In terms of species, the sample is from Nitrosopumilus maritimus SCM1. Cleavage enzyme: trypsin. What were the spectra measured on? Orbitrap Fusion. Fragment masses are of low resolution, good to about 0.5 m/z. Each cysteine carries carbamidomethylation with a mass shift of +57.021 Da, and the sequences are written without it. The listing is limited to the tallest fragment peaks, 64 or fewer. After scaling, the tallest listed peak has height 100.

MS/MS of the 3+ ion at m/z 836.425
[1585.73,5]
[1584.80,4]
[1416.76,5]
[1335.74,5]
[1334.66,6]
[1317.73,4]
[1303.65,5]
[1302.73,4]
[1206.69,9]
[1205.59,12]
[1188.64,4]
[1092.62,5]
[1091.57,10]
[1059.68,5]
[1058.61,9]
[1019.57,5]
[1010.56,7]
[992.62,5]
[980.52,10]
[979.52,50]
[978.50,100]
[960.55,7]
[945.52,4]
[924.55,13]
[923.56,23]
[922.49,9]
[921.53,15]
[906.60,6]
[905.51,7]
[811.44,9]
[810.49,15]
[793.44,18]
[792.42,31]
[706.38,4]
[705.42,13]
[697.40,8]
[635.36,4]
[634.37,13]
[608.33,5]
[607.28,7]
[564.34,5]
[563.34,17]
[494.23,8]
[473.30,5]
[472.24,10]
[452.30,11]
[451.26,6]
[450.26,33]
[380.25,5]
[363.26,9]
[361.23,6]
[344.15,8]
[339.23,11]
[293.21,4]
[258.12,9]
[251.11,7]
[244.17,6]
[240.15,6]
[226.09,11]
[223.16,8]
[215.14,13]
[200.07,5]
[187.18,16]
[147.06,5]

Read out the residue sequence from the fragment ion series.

A neutral mass of 2506.253 Da follows from the precursor at m/z 836.425 with charge 3+.

y series from the C-terminal end, starting value H2O + H+ (19.018):
y1 147.06: +128.04 = K/Q
y3 363.26: +216.20 = a gap, perhaps D + T, or E + S
y4 450.26: +87.00 = S
y5 563.34: +113.08 = L/I
y6 634.37: +71.03 = A
y7 705.42: +71.05 = A
y8 792.42: +87.00 = S
y9 921.53: +129.11 = E
y10 978.50: +56.97 = G
y11 1091.57: +113.07 = L/I
y12 1205.59: +114.02 = N
y13 1334.66: +129.07 = E
y15 1584.80: +250.14 = a gap, perhaps H + L/I, or S + Y
From the final y ion to the full peptide (MH+): 922.46 = a gap (residues unknown)

b series, N-terminal end first, starting from the mass of a proton (1.007):
b2 215.14: +214.13 = a gap, perhaps D + V, or L/I + T
b3 344.15: +129.01 = E
b4 472.24: +128.09 = K/Q
b6 697.40: +225.16 = a gap, perhaps K/Q + P
b7 810.49: +113.09 = L/I
b8 923.56: +113.07 = L/I
b9 1010.56: +87.00 = S
b11 1302.73: +292.17 = a gap, perhaps E + Y
b12 1416.76: +114.03 = N

From b 1010.56, y 1334.66 and the neutral mass: 163.05 = Y

Partial sequence: (214.13 Da)E(K/Q)(225.16 Da)LLSYENLGESAALS(216.20 Da)(K/Q). Any L could be I.

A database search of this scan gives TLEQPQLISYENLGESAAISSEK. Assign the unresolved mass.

214.13 = TL (calculated 214.132)
225.16 = PQ (calculated 225.111)
216.20 = SE (calculated 216.075)
The whole peptide comes to 2506.244 Da, against 2506.253 measured.

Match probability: 99%
Fragment annotation: y(10) = 978.50; y(10) isotope = 979.52; y(4) = 450.26; y(8) = 792.42; b(8) = 923.56; y(5) = 563.34; a(2) = 187.18; b(7) = 810.49; y(9) = 921.53; b(2) = 215.14; y(6) = 634.37; y(7) = 705.42; b(8) isotope = 924.55; y(12) = 1205.59; b(4) = 472.24; y(11) = 1091.57; y(9) isotope = 922.49; y(3) = 363.26; y(2)-H2O = 258.12; b(7) isotope = 811.44; y(12) isotope = 1206.69; b(3) = 344.15; b(6) = 697.40; b(9) = 1010.56; b(8)-H2O = 905.51; y(10)-H2O = 960.55; y(13) = 1334.66; y(4) isotope = 451.26; y(11) isotope = 1092.62; y(13) isotope = 1335.74; y(1) = 147.06; b(9)-H2O = 992.62; b(12) = 1416.76; y(5) isotope = 564.34; b(11) = 1302.73; y(6) isotope = 635.36; y(12)-NH3 = 1188.64; y(7) isotope = 706.38; y(15) = 1584.80; y(13)-NH3 = 1317.73